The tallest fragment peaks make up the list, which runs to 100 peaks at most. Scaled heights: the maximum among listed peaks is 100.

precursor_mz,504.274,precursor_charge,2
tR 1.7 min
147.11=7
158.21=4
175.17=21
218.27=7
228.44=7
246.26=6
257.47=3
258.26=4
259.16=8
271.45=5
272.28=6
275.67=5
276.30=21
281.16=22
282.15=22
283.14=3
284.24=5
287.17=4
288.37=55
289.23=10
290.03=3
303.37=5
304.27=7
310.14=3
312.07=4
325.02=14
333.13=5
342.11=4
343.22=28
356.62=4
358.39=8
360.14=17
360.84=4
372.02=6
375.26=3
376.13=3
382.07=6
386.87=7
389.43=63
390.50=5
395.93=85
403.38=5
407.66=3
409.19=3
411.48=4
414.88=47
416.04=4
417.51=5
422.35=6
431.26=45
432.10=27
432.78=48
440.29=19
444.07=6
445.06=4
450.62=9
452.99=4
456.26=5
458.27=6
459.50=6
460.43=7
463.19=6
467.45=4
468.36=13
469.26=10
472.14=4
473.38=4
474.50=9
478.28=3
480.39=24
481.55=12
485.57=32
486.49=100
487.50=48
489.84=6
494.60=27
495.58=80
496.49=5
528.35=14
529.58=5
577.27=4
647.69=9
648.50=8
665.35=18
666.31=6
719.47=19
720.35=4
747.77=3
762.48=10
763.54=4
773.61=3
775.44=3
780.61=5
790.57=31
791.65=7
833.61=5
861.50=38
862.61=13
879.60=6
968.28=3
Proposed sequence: ARDHPAAAAK - secure
Chemical formula: C42H70N16O13
Calculated monoisotopic mass: 1006.5308 Da
Intensity explained: 34%
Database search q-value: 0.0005
Identified fragments:
mz,ion
147.11,y1
218.27,y2
343.22,b3
360.14,y4
395.93,b8^2
431.26,y5
463.19,b4-17
480.39,b4
495.58,prec-18^2
528.35,y6
577.27,b5
665.35,y7
666.31,y7 M+1
719.47,b7
720.35,b7 M+1
762.48,y8-18 or a8
790.57,b8
791.65,b8 M+1
861.50,b9
862.61,b9 M+1

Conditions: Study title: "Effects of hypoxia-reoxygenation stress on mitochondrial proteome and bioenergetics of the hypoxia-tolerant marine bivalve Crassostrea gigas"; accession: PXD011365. Sample organism: Magallana gigas. Protein cleavage by trypsin. Tandem mass spectra were obtained by CID. Fragment tolerance: 0.5 m/z.